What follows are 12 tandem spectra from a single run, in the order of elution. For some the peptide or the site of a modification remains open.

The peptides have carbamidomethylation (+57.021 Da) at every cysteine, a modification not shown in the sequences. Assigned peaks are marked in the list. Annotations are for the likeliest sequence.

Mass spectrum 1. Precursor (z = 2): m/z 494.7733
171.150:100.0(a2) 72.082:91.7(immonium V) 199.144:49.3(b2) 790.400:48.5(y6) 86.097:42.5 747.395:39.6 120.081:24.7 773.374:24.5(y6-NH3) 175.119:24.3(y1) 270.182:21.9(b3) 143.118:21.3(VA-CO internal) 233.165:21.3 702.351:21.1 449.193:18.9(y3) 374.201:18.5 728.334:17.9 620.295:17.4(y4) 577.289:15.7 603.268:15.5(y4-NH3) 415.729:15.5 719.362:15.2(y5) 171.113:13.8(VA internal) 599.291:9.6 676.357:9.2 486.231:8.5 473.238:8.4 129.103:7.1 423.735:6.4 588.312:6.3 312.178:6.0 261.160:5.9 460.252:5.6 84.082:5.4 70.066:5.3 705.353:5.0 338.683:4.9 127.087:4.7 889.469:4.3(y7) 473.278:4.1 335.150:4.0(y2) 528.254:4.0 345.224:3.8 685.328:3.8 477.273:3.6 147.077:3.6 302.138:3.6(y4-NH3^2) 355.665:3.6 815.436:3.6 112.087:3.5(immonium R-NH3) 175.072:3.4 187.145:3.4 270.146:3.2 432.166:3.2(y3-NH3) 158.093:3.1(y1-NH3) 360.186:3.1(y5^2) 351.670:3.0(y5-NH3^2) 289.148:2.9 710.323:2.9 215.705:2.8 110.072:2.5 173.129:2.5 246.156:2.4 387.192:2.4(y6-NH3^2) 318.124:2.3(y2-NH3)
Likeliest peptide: VVAVK(+43.01)NCR
Assignment confidence: very likely, 90%
Alternative assignments: none
PTMs: carbamylation on K5; Calculated mass: 987.5284 Da; Bonds covered: 7 of 7; Protein match: Urease subunit alpha (ureC, A0A0S4KV95); Position in protein: 518-525

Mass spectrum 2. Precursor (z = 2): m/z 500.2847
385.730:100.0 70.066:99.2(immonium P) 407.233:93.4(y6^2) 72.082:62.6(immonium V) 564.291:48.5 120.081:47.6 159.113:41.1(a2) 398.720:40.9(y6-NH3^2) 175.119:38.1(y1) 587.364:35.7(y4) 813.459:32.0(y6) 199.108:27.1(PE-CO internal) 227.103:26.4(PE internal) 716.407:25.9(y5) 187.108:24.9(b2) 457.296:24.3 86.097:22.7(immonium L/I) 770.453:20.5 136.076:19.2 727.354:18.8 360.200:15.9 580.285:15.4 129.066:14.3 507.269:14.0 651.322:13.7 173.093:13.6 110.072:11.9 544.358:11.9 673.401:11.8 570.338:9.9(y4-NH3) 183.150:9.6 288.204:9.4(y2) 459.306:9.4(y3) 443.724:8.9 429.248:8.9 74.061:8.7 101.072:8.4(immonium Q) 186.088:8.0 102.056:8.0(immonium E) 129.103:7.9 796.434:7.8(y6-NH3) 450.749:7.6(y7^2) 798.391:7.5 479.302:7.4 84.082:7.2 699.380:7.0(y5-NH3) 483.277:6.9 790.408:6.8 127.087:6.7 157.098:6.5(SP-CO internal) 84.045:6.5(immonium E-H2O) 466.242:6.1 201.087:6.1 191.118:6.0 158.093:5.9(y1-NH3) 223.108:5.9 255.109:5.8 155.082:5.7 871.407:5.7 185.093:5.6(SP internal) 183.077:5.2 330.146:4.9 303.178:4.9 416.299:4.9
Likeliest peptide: VSPEQK(+43.01)LR
Assignment confidence: very likely, 90%
Alternative assignments: none
PTMs: carbamylation on K6; Calculated mass: 998.5509 Da; Bonds covered: 7 of 7; Protein match: Putative cation-transporting ATPase F (ctpF, A0A0S4KMH3); Position in protein: 618-625

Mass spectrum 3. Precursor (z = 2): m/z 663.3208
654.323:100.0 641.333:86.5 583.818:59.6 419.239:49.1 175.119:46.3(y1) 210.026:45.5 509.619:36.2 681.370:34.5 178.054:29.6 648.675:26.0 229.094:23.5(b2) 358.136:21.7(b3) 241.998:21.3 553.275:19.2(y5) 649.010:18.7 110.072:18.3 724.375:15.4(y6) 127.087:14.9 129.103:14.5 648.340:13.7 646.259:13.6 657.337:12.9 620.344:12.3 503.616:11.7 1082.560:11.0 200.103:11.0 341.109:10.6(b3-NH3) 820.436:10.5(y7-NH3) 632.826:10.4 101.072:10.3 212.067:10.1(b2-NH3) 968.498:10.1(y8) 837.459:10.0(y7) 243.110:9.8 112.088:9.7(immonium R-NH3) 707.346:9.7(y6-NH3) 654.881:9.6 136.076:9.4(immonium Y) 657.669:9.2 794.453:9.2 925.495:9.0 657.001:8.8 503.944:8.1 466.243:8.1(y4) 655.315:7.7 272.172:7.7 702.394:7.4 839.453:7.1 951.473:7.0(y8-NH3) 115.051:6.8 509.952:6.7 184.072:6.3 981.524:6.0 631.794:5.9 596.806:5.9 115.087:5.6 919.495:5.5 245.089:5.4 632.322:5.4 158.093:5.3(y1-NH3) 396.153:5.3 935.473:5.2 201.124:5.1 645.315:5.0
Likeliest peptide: NNEMIK(+43.01)SGAYR
Assignment confidence: very likely, 85%
Alternative assignments: none
PTMs: carbamylation on K6; Calculated mass: 1324.6194 Da; Bonds covered: 7 of 10; Protein match: AMP-dependent synthetase and ligase (Modular protein) (NITINOP_2396, A0A0S4KVV5); Position in protein: 931-941

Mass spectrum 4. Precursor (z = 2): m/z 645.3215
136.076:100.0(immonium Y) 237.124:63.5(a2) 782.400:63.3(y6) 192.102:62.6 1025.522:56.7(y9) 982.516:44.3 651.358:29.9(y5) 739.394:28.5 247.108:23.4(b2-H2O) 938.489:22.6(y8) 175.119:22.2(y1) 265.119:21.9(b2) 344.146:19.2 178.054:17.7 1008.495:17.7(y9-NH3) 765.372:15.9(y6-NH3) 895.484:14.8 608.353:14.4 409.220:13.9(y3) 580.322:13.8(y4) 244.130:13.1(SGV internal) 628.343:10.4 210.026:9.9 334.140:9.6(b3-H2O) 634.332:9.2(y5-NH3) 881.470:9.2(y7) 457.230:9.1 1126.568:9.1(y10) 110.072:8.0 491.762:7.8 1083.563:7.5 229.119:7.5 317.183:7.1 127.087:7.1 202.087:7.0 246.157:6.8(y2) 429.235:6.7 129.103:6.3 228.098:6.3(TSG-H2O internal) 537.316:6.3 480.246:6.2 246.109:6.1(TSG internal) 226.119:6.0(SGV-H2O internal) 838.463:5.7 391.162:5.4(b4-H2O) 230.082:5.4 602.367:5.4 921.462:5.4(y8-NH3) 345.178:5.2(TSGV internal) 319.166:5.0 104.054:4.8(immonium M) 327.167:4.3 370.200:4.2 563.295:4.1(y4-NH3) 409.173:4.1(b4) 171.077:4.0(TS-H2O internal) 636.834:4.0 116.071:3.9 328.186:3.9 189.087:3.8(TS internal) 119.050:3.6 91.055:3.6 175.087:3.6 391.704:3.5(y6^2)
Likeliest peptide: YTSGVMAK(+43.01)YAR
Assignment confidence: very likely, 90%
Alternative assignments: none
PTMs: carbamylation on K8; Calculated mass: 1288.6234 Da; Bonds covered: 10 of 10; Protein match: Dihydroxy-acid dehydratase (ilvD, A0A0S4KWP5); Position in protein: 535-545

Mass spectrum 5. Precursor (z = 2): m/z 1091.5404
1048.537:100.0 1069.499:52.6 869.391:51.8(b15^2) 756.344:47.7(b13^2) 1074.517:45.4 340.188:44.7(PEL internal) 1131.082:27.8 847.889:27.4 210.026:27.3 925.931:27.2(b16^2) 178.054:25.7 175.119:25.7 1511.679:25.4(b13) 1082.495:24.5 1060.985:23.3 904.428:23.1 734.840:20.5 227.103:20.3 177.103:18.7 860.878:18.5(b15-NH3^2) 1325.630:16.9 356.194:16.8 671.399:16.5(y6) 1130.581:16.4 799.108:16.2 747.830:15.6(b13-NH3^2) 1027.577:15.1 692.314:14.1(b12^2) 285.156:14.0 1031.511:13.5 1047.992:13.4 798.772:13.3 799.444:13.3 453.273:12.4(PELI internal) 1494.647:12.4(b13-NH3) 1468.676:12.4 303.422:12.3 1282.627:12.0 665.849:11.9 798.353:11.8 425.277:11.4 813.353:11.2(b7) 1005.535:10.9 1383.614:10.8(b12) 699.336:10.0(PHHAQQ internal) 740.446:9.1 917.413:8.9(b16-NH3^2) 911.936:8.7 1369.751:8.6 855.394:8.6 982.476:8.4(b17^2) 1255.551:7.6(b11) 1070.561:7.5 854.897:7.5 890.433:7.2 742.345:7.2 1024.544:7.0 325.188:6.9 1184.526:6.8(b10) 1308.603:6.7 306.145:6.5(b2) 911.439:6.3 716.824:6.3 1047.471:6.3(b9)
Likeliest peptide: (+43.01)-VYTGPDHPHHAQQPELISL
Assignment confidence: likely, 75%
Alternative assignments: none

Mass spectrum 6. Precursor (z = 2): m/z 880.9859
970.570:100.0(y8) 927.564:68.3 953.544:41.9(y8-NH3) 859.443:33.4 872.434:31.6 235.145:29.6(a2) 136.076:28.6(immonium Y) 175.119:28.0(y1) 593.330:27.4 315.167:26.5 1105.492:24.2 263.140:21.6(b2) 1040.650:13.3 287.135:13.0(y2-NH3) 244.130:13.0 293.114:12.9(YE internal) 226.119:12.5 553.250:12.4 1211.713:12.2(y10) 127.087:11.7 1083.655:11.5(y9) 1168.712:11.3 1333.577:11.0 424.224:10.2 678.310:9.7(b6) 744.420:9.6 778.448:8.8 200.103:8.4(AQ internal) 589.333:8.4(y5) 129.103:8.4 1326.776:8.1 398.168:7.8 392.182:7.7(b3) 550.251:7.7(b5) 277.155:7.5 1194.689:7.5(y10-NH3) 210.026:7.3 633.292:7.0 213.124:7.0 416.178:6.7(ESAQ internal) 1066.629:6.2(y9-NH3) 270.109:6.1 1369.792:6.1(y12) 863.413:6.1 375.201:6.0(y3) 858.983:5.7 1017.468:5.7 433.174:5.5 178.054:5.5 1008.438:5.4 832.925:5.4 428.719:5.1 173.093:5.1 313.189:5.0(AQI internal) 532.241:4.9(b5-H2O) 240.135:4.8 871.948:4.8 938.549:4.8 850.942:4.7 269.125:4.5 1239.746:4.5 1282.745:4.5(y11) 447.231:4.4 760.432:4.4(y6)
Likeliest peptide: VYESAQIPIK(+43.01)TLAER
Assignment confidence: very likely, 90%
Alternative assignments: none
PTMs: carbamylation on K10; Calculated mass: 1759.9468 Da; Bonds covered: 10 of 14; Protein match: fructose-bisphosphate aldolase (fbaB, A0A0S4KUF4); Position in protein: 220-234

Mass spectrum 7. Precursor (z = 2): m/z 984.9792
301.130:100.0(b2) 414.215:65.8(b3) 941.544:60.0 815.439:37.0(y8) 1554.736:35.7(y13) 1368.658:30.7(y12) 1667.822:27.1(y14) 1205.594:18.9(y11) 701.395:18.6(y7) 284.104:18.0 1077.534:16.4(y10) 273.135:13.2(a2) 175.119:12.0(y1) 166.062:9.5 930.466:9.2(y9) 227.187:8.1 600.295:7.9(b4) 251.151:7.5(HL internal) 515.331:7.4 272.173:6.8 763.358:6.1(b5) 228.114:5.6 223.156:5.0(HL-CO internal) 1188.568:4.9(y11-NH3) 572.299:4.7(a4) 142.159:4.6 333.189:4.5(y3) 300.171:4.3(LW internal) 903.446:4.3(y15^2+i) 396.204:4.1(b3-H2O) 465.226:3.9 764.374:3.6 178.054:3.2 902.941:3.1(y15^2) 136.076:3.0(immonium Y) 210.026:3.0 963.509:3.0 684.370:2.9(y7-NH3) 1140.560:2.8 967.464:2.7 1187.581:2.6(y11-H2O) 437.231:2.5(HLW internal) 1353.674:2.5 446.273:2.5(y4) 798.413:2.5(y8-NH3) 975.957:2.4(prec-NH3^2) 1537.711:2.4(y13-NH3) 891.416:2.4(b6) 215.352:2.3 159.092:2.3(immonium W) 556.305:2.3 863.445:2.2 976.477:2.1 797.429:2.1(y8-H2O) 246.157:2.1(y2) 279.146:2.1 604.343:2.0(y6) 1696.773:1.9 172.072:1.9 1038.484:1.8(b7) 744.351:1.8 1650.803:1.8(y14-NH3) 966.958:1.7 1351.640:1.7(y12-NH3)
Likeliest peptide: YHLWYQFDNPGTLSAR via the M+1 peak
Assignment confidence: near certain, 99%
Alternative assignments: none
PTMs: none; Calculated mass: 1966.9326 Da; Bonds covered: 14 of 15; Protein match: VPLPA-CTERM protein sorting domain-containing protein (NITINOP_0453, A0A0S4KN69); Position in protein: 40-55

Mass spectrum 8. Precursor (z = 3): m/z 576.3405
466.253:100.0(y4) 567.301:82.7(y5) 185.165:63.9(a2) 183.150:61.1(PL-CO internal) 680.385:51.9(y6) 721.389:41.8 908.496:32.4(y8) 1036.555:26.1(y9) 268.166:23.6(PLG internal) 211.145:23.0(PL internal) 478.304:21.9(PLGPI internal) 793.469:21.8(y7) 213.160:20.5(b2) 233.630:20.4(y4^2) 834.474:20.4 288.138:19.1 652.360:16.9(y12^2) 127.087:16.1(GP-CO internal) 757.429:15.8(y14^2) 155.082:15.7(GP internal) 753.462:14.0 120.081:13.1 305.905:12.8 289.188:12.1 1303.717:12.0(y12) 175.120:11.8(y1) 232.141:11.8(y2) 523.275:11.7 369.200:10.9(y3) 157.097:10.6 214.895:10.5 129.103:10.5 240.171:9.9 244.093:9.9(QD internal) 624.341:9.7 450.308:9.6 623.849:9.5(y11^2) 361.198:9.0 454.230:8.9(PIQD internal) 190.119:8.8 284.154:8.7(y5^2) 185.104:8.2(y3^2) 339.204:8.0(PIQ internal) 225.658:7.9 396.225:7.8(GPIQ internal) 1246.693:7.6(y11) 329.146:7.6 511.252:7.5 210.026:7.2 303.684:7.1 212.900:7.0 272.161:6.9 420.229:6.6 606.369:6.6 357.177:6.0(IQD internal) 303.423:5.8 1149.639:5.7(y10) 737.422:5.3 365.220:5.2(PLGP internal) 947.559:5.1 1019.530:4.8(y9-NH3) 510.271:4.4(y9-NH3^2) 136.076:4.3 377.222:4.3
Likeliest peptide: IVPLGPIQDLITPHGR via the M+1 peak
Assignment confidence: near certain, 99%
Alternative assignments: none
PTMs: none; Calculated mass: 1724.9937 Da; Bonds covered: 13 of 15; Protein match: Glutathionyl-hydroquinone reductase YqjG (yqjG, A0A0S4KQZ2); Position in protein: 295-310

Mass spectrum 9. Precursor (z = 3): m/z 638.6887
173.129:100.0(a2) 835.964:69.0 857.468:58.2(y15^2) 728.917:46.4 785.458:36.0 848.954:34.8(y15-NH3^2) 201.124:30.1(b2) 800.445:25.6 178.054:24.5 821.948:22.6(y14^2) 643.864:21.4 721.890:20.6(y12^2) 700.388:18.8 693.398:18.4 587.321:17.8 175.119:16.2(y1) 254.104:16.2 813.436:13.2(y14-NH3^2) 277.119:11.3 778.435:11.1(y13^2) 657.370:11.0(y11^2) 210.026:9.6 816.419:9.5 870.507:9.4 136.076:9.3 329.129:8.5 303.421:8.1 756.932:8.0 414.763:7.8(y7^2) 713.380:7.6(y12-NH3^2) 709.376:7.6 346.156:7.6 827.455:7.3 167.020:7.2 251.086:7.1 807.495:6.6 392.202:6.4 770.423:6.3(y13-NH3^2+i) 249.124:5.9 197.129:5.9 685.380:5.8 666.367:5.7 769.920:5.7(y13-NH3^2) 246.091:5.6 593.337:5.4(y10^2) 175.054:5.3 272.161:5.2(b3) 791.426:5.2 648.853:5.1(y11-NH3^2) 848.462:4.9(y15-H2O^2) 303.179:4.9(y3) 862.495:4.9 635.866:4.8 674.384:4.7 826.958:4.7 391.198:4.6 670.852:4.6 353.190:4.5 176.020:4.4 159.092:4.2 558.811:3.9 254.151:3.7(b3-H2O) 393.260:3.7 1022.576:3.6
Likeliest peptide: SIASLEQELDRVVK(+43.01)AGR
Assignment confidence: likely, 80%
Alternative assignments: none

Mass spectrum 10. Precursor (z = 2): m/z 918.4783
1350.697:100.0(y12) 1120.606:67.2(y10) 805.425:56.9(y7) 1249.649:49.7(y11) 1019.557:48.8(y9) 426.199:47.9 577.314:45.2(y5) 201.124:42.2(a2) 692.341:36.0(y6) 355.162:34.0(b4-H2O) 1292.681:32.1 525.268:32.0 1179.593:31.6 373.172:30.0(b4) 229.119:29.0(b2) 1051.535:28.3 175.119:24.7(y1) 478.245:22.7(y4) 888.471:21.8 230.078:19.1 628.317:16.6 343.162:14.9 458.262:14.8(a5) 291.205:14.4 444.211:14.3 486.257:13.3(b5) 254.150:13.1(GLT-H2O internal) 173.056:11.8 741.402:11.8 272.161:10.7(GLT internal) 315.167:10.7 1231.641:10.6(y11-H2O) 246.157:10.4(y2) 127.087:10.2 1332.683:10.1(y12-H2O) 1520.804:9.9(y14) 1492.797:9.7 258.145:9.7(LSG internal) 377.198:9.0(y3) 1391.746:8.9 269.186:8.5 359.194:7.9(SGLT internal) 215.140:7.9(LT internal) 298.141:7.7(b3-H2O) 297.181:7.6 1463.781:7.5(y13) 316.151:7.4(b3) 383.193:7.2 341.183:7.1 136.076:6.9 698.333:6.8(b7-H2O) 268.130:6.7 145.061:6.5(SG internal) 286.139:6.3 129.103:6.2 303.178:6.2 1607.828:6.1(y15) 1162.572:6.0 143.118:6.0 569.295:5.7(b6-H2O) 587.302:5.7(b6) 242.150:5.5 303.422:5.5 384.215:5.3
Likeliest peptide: DLSGLTETTILDVTMAR
Assignment confidence: near certain, 99%
Alternative assignments: none
PTMs: none; Calculated mass: 1834.9346 Da; Bonds covered: 14 of 16; Protein match: VPLPA-CTERM sorting domain-containing protein (NITINOP_0444, A0A0S4KLV6); Position in protein: 95-111

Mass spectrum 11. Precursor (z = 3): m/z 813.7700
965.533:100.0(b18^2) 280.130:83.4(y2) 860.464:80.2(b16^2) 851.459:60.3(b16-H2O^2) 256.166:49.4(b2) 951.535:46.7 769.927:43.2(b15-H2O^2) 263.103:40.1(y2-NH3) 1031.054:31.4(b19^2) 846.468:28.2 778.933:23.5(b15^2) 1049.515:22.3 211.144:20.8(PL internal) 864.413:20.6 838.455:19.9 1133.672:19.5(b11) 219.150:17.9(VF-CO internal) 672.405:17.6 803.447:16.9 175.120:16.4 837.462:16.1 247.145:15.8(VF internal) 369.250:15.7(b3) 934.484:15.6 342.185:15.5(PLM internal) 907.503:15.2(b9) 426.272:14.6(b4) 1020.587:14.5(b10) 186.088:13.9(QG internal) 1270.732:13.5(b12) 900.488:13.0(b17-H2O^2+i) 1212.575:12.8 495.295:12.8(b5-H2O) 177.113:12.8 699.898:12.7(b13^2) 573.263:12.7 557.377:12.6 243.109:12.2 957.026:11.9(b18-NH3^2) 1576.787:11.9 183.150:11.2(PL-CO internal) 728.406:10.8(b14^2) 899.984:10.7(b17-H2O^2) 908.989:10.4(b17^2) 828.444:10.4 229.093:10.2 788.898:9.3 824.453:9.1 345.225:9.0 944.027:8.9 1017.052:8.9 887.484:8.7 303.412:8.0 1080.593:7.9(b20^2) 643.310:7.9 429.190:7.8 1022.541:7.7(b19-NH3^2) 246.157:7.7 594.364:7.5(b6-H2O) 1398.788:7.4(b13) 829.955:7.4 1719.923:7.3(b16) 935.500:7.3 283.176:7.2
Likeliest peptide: (+43.01)-LVLGSVSHALLHQGTYPLMVFN
Assignment confidence: likely, 80%
Alternative assignments: none

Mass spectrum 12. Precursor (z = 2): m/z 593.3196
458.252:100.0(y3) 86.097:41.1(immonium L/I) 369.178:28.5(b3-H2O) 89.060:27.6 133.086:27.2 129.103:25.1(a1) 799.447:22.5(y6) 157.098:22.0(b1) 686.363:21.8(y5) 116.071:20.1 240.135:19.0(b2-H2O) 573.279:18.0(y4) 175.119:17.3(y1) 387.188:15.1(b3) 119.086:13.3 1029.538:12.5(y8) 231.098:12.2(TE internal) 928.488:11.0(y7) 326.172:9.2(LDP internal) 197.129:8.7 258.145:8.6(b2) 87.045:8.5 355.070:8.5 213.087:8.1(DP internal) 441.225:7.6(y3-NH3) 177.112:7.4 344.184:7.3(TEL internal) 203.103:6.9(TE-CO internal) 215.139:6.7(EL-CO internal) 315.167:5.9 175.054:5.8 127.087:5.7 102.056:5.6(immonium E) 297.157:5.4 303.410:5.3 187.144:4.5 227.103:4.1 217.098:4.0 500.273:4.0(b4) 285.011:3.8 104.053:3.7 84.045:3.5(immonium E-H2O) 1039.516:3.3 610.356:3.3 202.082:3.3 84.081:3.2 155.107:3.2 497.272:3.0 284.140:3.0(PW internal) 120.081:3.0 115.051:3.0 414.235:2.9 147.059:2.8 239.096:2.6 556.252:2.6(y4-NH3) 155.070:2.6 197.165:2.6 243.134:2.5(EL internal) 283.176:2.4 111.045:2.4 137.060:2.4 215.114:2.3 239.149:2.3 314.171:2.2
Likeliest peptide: (+43.01)-LTELLDPWR
Assignment confidence: very likely, 90%
Alternative assignments: none
PTMs: carbamylation on the N-terminus; Calculated mass: 1184.6190 Da; Bonds covered: 7 of 8; Protein match: Fumarate hydratase class II (fumC, A0A0S4KRS4); Position in protein: 458-466

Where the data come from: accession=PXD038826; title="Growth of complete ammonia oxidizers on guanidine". The sample was sourced from Candidatus Nitrospira inopinata. Proteomics of the comammox bacterium Nitrospira inopinata grown on guanidine or ammonium as sole substrate. The design compares protein expression between the two substrate treatments, with replicate cultures. Enzymatic digestion was performed using trypsin. MS2 spectra: HCD, acquired on Q Exactive HF.